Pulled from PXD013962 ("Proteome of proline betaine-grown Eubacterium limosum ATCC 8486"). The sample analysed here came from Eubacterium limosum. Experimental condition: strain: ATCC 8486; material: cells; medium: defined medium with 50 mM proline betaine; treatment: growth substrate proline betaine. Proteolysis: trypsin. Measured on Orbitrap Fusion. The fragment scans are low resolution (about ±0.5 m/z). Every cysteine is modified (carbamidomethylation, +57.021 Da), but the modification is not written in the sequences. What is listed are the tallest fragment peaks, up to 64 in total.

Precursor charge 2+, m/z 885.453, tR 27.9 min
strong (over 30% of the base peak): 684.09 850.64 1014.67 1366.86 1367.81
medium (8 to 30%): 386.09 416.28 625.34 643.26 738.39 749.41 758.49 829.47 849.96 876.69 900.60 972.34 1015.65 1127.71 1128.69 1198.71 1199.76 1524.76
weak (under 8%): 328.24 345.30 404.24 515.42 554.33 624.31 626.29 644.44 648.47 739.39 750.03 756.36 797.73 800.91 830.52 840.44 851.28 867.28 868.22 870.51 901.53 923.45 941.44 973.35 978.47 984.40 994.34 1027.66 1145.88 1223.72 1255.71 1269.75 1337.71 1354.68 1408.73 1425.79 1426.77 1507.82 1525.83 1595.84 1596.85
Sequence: AGGSMPAALNAANEVAVAR
Match confidence: almost certain, 99%
Molecular formula: C73H124N24O25S
Monoisotopic mass: 1768.8890 Da
Intensity explained: 84%
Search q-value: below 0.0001
Source protein: 1-deoxy-D-xylulose 5-phosphate reductoisomerase (dxr, A0AAC9W466)
Protein positions: 317-335
Residues the ladder does not order: G2-S4
Marked peaks: 328.24 (y3-NH3), 345.30 (y3), 386.09 (b5-H2O), 404.24 (b5), 416.28 (y4), 515.42 (y5), 554.33 (b7-H2O), 625.34 (b8-H2O), 626.29 (b8-H2O isotope), 643.26 (b8), 644.44 (y6), 684.09 (y14++), 738.39 (b9-H2O), 739.39 (b9-H2O isotope), 749.41 (y15++), 756.36 (b9), 758.49 (y7), 829.47 (y8), 830.52 (y8 isotope), 849.96 (y18++), 870.51 (b10), 876.69 (p-H2O++), 900.60 (y9), 901.53 (y9 isotope), 923.45 (b11-H2O), 941.44 (b11), 1014.67 (y10), 1015.65 (y10 isotope), 1127.71 (y11), 1128.69 (y11 isotope), 1198.71 (y12), 1199.76 (y12 isotope), 1255.71 (b14), 1269.75 (y13), 1337.71 (b15-NH3), 1354.68 (b15), 1366.86 (y14), 1367.81 (y14 isotope), 1408.73 (b16-NH3), 1425.79 (b16), 1426.77 (b16 isotope), 1507.82 (b17-NH3), 1524.76 (b17), 1525.83 (b17 isotope), 1595.84 (b18), 1596.85 (b18 isotope)